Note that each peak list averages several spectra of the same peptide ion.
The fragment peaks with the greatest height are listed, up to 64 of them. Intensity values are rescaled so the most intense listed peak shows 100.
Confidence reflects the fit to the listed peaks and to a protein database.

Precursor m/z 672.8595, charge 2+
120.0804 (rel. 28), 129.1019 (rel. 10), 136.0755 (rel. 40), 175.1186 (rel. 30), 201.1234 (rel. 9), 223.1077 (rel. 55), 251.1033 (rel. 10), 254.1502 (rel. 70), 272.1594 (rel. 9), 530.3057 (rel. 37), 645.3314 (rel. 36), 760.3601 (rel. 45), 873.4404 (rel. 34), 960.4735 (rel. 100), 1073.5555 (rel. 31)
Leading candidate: GTILSIDDNLQR
Reliability: confident
Modifications: none | Formula: C56H97N17O21 | Bonds covered: 7 of 11 | Stretches of unproven order: G1-I3, N9-Q11
Ion assignments:
mz,ion
960.4735,y(8)
254.1502,b(3)-18
760.3601,y(6)
530.3057,y(4)
645.3314,y(5)
873.4404,y(7)
1073.5555,y(9)
175.1186,y(1)
201.1234,internal-LS
272.1594,b(3)

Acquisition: The sample comes from Homo sapiens. Fragmented by HCD.